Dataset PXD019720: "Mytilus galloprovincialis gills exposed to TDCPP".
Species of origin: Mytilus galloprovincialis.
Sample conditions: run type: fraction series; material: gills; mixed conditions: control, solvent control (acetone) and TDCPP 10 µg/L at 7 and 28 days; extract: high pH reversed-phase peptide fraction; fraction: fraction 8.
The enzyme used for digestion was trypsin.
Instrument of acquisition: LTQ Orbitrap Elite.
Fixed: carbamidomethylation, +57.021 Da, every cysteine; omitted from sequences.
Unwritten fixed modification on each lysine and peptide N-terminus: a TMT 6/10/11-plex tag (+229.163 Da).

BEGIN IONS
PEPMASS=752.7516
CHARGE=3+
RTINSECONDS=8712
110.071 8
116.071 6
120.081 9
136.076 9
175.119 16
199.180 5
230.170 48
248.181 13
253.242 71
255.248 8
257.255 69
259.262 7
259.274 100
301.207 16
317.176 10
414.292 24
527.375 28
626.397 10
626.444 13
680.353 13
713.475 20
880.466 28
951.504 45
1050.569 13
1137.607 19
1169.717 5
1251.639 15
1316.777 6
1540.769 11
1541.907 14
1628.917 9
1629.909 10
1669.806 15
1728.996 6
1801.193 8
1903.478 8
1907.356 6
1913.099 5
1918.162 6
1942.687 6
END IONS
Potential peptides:
* KETSTNSVASIFAWTR, probability 0.99
PTMs: only the fixed ones
Formula: C95[13C]8H164N24[15N]2O30
Intensity explained: 31%
Cleavages seen: 9 of 15
Taxon: Mytilus galloprovincialis
Observed mass: 2255.233 Da
Order not shown by the fragments: T3-T5, S10-I11, F12-T15
Matched peaks:
  120.081 immonium F
  175.119 y1
  230.170 cleaved tag
  680.353 y5
  880.466 y7
  951.504 y8
  1050.569 y9
  1137.607 y10
  1251.639 y11
  1540.769 y14
  1669.806 y15
Apparently also in the isolation window: AIIVSPQFEGKPLLQR (3+), giving b2 414.292, b3 527.375, y5 626.397, b4 626.444, b5 713.475, y8 1169.717, y11 1541.907